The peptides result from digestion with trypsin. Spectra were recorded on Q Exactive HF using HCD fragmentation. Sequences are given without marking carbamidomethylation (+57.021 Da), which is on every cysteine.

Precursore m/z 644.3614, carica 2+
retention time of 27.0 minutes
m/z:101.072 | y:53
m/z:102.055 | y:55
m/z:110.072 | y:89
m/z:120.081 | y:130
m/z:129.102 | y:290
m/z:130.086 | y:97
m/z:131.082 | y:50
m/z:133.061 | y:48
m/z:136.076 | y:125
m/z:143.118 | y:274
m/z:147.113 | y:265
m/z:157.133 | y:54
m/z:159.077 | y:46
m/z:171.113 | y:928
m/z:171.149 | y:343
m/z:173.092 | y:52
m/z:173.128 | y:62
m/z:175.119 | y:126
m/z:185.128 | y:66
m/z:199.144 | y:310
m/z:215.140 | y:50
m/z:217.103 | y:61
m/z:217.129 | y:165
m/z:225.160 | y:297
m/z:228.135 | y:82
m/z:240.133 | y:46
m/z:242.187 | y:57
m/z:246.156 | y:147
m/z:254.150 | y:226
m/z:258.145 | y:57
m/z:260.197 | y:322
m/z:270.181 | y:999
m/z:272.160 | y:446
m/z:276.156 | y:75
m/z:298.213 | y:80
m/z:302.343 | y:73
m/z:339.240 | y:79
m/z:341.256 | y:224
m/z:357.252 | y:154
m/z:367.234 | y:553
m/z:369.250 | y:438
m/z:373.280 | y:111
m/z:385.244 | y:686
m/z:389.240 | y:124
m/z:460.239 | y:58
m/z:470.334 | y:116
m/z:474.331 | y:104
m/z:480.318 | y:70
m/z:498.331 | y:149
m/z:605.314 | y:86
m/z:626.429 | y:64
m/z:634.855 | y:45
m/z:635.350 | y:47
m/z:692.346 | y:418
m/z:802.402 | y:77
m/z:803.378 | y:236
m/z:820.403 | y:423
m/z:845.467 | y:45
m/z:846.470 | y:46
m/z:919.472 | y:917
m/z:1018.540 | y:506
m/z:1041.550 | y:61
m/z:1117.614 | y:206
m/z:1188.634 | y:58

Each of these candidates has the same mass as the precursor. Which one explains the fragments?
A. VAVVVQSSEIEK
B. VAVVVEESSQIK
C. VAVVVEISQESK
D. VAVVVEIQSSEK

The answer is A. In terms of matched b and y ions, the counts are 13 for A, 11 for B, 10 for C and 11 for D.

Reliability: 0.99
Interpreted peaks: b3+ (270.181) | b2+ (171.113) | y8+ (919.472) | y9+ (1018.540) | b4+ (369.250) | y7+ (820.403) | y6+ (692.346) | int(VV-CO) (171.149) | int(VV) (199.144) | y1-H2O+ (129.102) | a2+ (143.118) | y1+ (147.113) | y7-NH3+ (803.378) | a4+ (341.256) | y10+ (1117.614) | y3+ (389.240) | y1-NH3+ (130.086) | y5+ (605.314) | int(VQ) (228.135) | int(VVV) (298.213) | y7-H2O+ (802.402) | y2+ (276.156) | y8++ (460.239) | y2-H2O+ (258.145) | a3+ (242.187) | immonium E (102.055) | immonium Q (101.072) | precursor-H2O++ (635.350)